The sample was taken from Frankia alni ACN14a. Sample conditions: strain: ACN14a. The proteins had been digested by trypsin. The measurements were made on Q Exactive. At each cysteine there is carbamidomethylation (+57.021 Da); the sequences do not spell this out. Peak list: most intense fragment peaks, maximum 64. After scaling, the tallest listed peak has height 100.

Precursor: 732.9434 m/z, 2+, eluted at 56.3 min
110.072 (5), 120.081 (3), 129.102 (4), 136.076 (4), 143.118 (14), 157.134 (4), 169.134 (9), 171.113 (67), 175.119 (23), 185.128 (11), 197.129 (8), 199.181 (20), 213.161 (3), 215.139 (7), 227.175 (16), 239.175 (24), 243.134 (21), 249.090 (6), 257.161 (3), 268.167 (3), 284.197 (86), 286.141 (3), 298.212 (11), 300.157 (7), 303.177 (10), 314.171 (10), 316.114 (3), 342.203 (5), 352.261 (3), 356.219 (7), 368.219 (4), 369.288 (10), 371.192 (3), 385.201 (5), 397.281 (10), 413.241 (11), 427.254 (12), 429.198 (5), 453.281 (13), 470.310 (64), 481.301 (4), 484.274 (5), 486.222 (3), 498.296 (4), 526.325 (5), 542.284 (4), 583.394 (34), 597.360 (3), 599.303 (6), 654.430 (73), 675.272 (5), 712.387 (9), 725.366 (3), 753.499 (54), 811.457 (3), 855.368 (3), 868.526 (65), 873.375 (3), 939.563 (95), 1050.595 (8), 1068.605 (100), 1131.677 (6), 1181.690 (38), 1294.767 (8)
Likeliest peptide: VALLEADVALPVVR (prob. 99%)
Formula: C67H117N17O19
Calculated monoisotopic mass: 1463.8712 Da
Bond coverage: 10 of 13
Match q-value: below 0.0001
Source protein: Signal recognition particle protein (ffh, Q0RDP1)
Protein positions: 36-49
Organism: Frankia alni
What each peak is:
143.118	a2
157.134	internal-AL-CO
169.134	internal-PV-CO
171.113	b2
175.119	y1
185.128	internal-AL
197.129	internal-PV
199.181	internal-LL-CO
215.139	internal-LE-CO
227.175	internal-LL
243.134	internal-LE
257.161	y2-NH3
284.197	b3
286.141	internal-ADV
298.212	internal-ALL
314.171	internal-LEA
316.114	internal-EAD
356.219	internal-LLE
369.288	a4
397.281	b4
427.254	internal-ALLE
429.198	internal-LEAD
453.281	y4-NH3
470.310	y4
526.325	b5
583.394	y5
597.360	b6
654.430	y6
712.387	b7
753.499	y7
811.457	b8
868.526	y8
939.563	y9
1050.595	y10-H2O
1068.605	y10
1181.690	y11
1294.767	y12